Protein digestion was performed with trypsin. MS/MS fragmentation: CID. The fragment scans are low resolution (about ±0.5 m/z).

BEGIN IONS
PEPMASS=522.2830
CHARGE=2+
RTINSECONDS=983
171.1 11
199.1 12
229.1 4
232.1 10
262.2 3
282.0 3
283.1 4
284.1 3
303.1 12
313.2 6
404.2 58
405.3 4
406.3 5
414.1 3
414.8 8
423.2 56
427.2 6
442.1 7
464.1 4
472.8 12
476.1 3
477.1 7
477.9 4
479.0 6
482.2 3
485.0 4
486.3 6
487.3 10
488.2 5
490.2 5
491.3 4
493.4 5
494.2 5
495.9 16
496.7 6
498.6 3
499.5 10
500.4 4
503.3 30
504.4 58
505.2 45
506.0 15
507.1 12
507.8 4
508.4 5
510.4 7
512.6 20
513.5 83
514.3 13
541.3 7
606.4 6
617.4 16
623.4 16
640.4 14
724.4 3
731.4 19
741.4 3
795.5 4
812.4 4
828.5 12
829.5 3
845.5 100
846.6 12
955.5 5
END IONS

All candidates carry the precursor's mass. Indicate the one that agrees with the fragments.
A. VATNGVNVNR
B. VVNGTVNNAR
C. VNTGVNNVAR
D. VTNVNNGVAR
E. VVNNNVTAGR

Which one? E, VVNNNVTAGR. The counts of b and y ions that match are 2 for A, 6 for B, 1 for C, 2 for D and 16 for E.

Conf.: 99%
Fragment annotation:
a2: 171.1
b2: 199.1
y2: 232.1
y3: 303.1
b3: 313.2
y4: 404.2
y4 iso1: 405.3
y8²⁺: 423.2
b4: 427.2
y9²⁺: 472.8
y5-NH3: 486.3
y5: 503.3
precursor-H2O²⁺: 513.5
b5: 541.3
y6: 617.4
b6-NH3: 623.4
b6: 640.4
b7-NH3: 724.4
y7: 731.4
b7: 741.4
b8-NH3: 795.5
b8: 812.4
y8-NH3: 828.5
y8-NH3 iso1: 829.5
y8: 845.5
y8 iso1: 846.6